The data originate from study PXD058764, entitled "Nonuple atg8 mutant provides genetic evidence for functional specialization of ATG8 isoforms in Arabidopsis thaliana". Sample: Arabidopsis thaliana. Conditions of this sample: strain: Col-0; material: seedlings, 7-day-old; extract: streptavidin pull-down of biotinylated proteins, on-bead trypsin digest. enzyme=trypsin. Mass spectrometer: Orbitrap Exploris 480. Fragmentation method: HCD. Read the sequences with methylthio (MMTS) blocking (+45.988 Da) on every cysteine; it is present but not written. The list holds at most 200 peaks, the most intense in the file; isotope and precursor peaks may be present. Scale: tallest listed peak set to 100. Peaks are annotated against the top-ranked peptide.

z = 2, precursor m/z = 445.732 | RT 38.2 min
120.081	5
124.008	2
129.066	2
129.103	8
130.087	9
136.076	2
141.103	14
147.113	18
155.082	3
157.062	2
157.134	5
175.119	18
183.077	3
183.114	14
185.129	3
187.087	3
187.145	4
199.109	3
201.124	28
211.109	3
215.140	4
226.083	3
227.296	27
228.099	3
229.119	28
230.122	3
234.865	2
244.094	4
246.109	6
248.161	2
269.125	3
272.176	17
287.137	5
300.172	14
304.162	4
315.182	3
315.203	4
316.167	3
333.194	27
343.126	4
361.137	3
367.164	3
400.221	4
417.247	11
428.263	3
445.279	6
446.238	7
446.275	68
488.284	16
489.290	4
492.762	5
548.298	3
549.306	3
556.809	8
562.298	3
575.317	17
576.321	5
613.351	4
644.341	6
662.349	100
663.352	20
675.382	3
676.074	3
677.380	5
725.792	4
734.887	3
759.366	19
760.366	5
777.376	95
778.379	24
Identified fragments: 157.134 [int. AI-CO], 175.119 [y1], 185.129 [int. AI], 201.124 [a2], 211.109 [b2-H2O], 228.099 [int. SSA-H2O], 229.119 [b2], 230.122 [b2+i], 246.109 [int. SSA], 287.137 [y2-NH3], 304.162 [y2], 361.137 [int. DSSA], 400.221 [y3-NH3], 417.247 [y3], 488.284 [y4], 489.290 [y4+i], 575.317 [y5], 576.321 [y5+i], 644.341 [y6-H2O], 662.349 [y6], 663.352 [y6+i], 759.366 [y7-H2O], 760.366 [y7-H2O+i], 777.376 [y7], 778.379 [y7+i]
Best match: IDSSAIER (prob. 99%)
Molecular formula: C36H63N11O15
Calculated mass: 889.4505 Da
Matched intensity: 56%
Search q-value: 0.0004
Precursor neutral mass: 889.449 Da